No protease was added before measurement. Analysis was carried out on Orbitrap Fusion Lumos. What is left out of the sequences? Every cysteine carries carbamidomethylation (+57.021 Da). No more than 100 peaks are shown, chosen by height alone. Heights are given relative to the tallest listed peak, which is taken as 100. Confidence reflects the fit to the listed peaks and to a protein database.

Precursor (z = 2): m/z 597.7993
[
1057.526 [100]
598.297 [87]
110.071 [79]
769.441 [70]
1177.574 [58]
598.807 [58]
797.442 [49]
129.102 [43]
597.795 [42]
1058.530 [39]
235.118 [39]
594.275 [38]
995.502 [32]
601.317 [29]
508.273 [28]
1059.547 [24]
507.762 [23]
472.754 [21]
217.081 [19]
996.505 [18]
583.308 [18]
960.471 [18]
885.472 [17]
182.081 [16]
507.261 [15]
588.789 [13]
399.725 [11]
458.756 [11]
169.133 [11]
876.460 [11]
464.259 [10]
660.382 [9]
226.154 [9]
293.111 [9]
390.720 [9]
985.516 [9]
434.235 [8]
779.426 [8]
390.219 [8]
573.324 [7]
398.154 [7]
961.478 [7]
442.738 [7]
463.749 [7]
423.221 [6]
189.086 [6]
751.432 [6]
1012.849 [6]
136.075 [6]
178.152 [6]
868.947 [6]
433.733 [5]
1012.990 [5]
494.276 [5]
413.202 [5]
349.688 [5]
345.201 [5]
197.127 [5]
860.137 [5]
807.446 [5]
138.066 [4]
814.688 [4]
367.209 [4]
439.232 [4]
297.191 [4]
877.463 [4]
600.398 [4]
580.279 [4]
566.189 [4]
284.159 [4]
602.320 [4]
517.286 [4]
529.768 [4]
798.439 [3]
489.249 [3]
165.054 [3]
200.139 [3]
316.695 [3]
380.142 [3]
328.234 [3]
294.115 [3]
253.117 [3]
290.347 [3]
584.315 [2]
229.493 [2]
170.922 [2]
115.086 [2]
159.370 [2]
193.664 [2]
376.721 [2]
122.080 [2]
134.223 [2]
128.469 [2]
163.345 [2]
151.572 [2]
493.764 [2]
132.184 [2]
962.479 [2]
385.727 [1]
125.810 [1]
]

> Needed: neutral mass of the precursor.
That works out to 1193.584 Da: (m/z − 1.00728) × 2.

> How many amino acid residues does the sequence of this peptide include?
Its length is 10 residues.

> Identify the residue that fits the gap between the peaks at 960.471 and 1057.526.
The gap amounts to 97.055; the matching residue is proline (P) at residue mass 97.053.

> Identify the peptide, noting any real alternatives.
- HPKTHPVSEY - 99%

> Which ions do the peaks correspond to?
182.081 = y(1); 398.154 = y(3); 594.275 = y(5); 960.471 = y(8); 1057.526 = y(9); 235.118 = b(2); 464.259 = b(4); 601.317 = b(5); 349.688 = b(6)²⁺; 797.442 = b(7); 442.738 = b(8)²⁺; 507.261 = b(9)²⁺; 293.111 = y(2)-H2O; 380.142 = y(3)-H2O; 345.201 = b(3)-H2O; 583.308 = b(5)-H2O; 779.426 = b(7)-H2O; 390.219 = b(7)-H2O²⁺; 433.733 = b(8)-H2O²⁺; 995.502 = b(9)-H2O; 573.324 = a(5); 769.441 = a(7); 588.789 = parent-H2O²⁺; 597.795 = parent²⁺; 169.133 = internal-PV-CO; 189.086 = internal-SE-CO; 197.127 = internal-PV; 217.081 = internal-SE; 226.154 = internal-PK; 284.159 = internal-PVS; 367.209 = internal-KTH; 413.202 = internal-PVSE; 660.382 = internal-PKTHPV; 110.071 = imm. H; 136.075 = imm. Y; 294.115 = y(2)-H2O+i; 584.315 = b(5)-H2O+i; 602.320 = b(5)+i; 798.439 = b(7)+i; 961.478 = y(8)+i; 962.479 = y(8)+2i; 996.505 = b(9)-H2O+i; 1058.530 = y(9)+i